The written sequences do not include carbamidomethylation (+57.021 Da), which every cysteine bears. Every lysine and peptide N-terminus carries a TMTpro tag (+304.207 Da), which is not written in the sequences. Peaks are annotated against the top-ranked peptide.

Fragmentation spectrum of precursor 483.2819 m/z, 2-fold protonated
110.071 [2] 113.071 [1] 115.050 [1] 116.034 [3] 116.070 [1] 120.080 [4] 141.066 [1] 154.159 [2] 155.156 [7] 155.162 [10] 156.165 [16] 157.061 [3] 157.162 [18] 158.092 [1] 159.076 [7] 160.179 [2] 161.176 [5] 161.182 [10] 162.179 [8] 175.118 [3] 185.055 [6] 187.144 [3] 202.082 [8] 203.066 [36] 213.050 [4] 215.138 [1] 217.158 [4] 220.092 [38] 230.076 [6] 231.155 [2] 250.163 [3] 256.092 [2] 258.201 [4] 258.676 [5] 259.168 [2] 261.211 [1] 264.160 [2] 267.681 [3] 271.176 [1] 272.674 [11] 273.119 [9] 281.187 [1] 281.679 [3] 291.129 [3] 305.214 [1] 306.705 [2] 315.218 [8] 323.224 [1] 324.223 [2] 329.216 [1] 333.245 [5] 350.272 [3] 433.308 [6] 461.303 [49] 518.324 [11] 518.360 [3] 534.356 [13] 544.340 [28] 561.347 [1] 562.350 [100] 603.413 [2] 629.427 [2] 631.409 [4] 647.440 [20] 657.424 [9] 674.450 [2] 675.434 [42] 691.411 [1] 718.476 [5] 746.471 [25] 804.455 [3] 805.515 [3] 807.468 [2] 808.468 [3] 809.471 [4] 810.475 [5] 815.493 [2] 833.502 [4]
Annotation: 115.050 [y2-H2O], 141.066 [internal AS-H2O], 159.076 [internal AS], 187.144 [internal TI-CO], 202.082 [y3-H2O], 215.138 [internal TI], 220.092 [y3], 273.119 [y4-H2O], 291.129 [y4], 305.214 [cleaved tag], 433.308 [a2], 461.303 [b2], 534.356 [a3], 544.340 [b3-H2O], 562.350 [b3], 647.440 [a4], 657.424 [b4-H2O], 675.434 [b4], 718.476 [a5], 746.471 [b5], 815.493 [b6-H2O], 833.502 [b6]
Top candidate: GVTIASGG (very high, 98%)
Molecular formula: C35[13C]7H73N9[15N]2O14 | Explained intensity: 59% | Cleavages seen: 5 of 7 | Peptide ends: one end was not made by the enzyme | Order not fixed by the main ion series: G1-V2

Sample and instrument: This one is from Homo sapiens. The proteins were cleaved with trypsin. How were the spectra acquired? On Orbitrap Exploris 480, using HCD.